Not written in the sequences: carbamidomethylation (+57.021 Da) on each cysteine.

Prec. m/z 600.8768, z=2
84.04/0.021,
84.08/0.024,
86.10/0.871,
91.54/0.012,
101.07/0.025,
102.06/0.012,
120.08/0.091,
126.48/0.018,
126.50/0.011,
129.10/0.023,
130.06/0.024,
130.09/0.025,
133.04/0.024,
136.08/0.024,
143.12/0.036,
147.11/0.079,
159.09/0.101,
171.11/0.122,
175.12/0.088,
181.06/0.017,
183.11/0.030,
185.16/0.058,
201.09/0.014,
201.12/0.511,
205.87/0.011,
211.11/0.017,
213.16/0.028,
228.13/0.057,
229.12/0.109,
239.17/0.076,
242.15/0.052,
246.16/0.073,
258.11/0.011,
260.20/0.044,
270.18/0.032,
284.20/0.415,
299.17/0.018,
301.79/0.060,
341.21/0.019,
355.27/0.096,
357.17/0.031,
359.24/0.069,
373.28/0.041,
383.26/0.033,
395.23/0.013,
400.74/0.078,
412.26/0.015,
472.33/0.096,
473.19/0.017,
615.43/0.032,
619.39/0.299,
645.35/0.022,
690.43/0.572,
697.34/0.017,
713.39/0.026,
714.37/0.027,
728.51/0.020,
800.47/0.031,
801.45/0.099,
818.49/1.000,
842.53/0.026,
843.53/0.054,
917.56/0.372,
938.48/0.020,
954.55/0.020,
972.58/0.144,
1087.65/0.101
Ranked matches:
1. LGLVQAFLIAR, probability 0.99
Mods: none | Calculated mass: 1199.7390 Da | Cleavages seen: 10 of 10 | Protein match: Uncharacterized protein (SMACR_06249, A0A8S8ZFQ6) | Precursor neutral mass: 1199.739 Da
Matched peaks:
- 818.49: y7
- 86.10: immonium L/I
- 690.43: y6
- 284.20: b3
- 917.56: y8
- 619.39: y5
- 171.11: b2
- 1087.65: y10
- 801.45: y7-NH3
- 472.33: y4
- 355.27: a4
- 120.08: immonium F
- 175.12: y1
- 246.16: y2
- 359.24: y3
- 185.16: int(LV-CO)
- 228.13: int(VQ)
- 143.12: a2
- 383.26: b4
- 270.18: int(GLV)
- 213.16: int(LV)
- 101.07: immonium Q
- 84.04: immonium Q-NH3
- 299.17: int(VQA)

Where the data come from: The biological source of the sample is Sordaria macrospora. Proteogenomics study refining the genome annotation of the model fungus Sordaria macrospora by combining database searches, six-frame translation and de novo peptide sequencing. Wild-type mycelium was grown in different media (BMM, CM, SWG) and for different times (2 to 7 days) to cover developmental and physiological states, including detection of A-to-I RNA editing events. The sample: strain: R19027 (wild type); genotype: wild type; genome: PRJNA391581; material: mycelium; time: 7 days; medium: BMM liquid medium; method: trypsin digestion, pH 8. Digestion enzyme: trypsin.